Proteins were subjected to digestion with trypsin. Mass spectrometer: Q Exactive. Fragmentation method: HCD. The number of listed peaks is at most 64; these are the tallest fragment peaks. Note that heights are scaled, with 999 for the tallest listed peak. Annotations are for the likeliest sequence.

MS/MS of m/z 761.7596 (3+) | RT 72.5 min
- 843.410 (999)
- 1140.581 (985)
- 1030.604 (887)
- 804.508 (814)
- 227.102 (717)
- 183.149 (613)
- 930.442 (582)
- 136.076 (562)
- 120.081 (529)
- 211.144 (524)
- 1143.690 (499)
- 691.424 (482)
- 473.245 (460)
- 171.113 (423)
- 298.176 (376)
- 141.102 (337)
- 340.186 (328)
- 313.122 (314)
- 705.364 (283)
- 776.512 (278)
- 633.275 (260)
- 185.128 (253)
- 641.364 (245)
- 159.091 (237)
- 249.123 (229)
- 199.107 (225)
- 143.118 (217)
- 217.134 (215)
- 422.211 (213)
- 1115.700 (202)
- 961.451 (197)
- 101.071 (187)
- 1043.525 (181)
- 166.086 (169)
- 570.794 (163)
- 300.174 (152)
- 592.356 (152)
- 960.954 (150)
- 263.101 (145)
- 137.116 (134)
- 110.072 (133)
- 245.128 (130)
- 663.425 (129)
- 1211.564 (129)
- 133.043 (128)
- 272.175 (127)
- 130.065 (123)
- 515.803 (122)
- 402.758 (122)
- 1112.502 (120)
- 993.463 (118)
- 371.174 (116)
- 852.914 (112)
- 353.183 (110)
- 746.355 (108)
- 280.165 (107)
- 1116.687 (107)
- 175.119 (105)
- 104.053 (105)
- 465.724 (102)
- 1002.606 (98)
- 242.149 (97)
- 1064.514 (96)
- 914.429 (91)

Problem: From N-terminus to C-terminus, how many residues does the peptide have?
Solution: 21 amino acid residues.

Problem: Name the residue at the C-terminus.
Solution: Arginine (R).

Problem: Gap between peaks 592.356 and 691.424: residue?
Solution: Gap 99.068: valine (V), residue mass 99.068.

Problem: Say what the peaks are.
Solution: {"843.410": "y7", "1140.581": "y10", "1030.604": "b10", "804.508": "b8", "227.102": "internal-PE", "183.149": "internal-PL-CO", "930.442": "y8", "211.144": "internal-PL", "1143.690": "b11", "691.424": "b7", "473.245": "y4", "298.176": "internal-PLS", "340.186": "internal-LPE", "776.512": "a8", "633.275": "y5", "199.107": "internal-PE-CO", "422.211": "y7 2+", "1043.525": "y9", "570.794": "y10 2+", "592.356": "b6", "663.425": "a7", "133.043": "imm(C(cam))", "515.803": "b10 2+", "402.758": "b8 2+", "371.174": "internal-PLC(+57.02)", "746.355": "y6", "280.165": "internal-PLS-H2O", "175.119": "y1", "465.724": "y8 2+", "1002.606": "a10"}

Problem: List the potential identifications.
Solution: RPAGPLVLPELPLSPLC(+57.02)PSNR, 0.99

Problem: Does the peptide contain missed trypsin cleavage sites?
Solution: There are none.

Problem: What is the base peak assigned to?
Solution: It is y7 at m/z 843.410: the last 7 residues (PLCPSNR), charge 1+.

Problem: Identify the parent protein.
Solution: Kinesin-like protein KIF18B (KIF18B, Q86Y91), residues 809 to 829.

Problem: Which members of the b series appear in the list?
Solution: b6, b7, b8, b10 and b11.